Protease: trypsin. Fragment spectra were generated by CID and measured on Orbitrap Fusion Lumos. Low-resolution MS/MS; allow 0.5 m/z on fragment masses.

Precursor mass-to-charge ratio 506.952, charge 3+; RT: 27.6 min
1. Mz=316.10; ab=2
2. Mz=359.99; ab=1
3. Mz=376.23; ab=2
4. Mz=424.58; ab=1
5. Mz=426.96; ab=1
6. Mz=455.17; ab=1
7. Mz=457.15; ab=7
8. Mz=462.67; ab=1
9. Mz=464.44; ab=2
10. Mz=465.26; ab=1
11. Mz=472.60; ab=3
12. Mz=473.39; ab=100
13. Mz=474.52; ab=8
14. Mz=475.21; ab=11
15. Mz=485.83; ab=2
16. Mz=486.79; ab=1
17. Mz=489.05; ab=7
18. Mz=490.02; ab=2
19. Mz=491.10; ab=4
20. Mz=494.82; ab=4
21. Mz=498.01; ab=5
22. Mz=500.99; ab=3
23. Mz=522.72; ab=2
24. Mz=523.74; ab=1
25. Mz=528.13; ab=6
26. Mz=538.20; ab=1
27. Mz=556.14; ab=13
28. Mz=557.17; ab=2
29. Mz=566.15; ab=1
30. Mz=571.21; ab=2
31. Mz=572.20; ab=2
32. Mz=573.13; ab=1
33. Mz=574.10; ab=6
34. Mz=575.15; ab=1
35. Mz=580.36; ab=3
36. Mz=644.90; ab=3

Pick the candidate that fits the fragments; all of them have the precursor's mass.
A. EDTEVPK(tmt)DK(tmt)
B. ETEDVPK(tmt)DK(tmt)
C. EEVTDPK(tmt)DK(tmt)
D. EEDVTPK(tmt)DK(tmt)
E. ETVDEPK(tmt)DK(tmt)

B, that is, ETEDVPK(tmt)DK(tmt).

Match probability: 0.99
Ions assigned:
  376.23 y1+
  473.39 y4++
  475.21 b4+
  491.10 y2+
  522.72 y5++
  556.14 b5-H2O+
  557.17 b5-H2O+ iso1
  574.10 b5+
  575.15 b5+ iso1
  580.36 y6++
  644.90 y7++